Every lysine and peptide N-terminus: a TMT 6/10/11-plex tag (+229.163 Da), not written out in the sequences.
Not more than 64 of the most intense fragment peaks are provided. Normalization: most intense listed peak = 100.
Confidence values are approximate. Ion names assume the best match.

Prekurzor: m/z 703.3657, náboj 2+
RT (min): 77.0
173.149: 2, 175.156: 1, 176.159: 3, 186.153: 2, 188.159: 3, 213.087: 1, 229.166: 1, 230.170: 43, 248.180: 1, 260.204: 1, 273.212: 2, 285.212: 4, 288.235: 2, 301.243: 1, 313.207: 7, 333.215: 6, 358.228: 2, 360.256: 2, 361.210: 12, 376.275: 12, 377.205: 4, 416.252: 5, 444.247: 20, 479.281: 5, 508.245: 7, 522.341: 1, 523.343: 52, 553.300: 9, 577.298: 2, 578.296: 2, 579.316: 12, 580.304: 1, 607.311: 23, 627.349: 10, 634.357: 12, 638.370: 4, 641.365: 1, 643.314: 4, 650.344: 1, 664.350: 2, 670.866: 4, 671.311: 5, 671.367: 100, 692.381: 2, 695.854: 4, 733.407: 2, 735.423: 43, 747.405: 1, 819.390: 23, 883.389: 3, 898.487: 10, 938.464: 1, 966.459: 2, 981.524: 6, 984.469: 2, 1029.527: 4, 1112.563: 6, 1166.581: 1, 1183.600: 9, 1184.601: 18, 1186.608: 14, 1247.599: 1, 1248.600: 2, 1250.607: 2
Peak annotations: 376.275 (y1), 523.343 (y2), 638.370 (y3), 735.423 (y4), 898.487 (y5), 1029.527 (y6), 377.205 (b1), 508.245 (b2), 671.311 (b3), 883.389 (b5), 444.247 (b2-64), 607.311 (b3-64), 819.390 (b5-64), 966.459 (b6-64), 643.314 (a3), 671.367 (prec-64(2+)), 230.170 (cleaved tag)
Sequence: M[+15.9949]MYPDFK (confidence 75%) / MM[+15.9949]YPDFK (confidence 20%)
Observed mass: 1404.717 Da

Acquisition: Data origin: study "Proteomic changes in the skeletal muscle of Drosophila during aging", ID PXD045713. Species of origin: Drosophila melanogaster. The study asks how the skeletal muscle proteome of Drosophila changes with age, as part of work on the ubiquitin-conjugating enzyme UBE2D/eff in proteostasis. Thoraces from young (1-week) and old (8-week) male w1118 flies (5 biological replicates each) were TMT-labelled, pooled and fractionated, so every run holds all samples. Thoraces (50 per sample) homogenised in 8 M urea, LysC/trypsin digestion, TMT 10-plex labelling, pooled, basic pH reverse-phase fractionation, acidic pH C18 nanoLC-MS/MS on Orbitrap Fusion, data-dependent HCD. Sample details: run type: fraction series; strain: w1118; material: thorax (skeletal muscle), male; mixed conditions: age 1 week and 8 weeks; fraction: 4. Digestion was done with trypsin. Measured on Orbitrap Fusion (HCD).